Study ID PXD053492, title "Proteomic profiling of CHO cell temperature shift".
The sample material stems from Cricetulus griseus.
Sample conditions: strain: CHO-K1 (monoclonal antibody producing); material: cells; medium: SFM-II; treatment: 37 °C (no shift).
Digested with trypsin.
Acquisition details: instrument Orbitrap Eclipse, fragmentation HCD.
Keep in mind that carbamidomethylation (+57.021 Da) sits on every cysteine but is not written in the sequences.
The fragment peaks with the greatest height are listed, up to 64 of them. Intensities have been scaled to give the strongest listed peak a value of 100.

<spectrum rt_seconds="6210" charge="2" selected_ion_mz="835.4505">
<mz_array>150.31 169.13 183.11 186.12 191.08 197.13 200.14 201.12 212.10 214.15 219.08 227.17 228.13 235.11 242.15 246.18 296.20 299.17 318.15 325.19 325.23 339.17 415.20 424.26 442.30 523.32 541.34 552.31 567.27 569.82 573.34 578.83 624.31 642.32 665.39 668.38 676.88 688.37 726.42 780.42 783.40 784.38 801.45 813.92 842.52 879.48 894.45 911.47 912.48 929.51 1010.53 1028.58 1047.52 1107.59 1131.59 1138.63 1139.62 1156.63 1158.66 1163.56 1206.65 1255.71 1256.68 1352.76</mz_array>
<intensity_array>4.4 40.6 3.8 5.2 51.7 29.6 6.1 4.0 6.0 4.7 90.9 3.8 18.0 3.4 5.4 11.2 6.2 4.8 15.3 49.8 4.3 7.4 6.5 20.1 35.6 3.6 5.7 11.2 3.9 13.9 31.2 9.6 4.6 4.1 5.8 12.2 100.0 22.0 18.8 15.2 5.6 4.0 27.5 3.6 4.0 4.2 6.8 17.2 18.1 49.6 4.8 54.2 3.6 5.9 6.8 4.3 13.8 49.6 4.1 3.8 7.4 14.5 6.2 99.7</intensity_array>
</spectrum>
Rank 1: SMVPVQVQLDMPVVK (firm)
Modified residues: none | Chemical formula: C74H128N18O21S2 | Calculated monoisotopic mass: 1668.8943 Da | Error: -4.7 ppm | Intensity explained: 85% | Cleavages seen: 11 of 14 | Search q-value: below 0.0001 | Measured neutral mass: 1668.886 Da
Explained peaks: 169.13 internal VP-28, 191.08 a(2), 197.13 internal VP, 200.14 internal VQ-28, 214.15 internal QL-28, 219.08 b(2), 228.13 internal VQ, 242.15 internal QL, 246.18 y(2), 296.20 internal VPV, 318.15 b(3), 325.19 internal PVQ, 415.20 b(4), 424.26 internal VPVQ, 442.30 y(4), 552.31 internal PVQVQ, 569.82 y(10)-18^2, 573.34 y(5), 578.83 y(10)^2, 624.31 b(6)-18, 642.32 b(6), 668.38 y(12)-17^2, 676.88 y(12)^2, 688.37 y(6), 726.42 y(13)^2, 801.45 y(7), 912.48 y(8)-17, 929.51 y(8), 1028.58 y(9), 1138.63 y(10)-18, 1139.62 y(10)-17, 1156.63 y(10), 1255.71 y(11), 1352.76 y(12)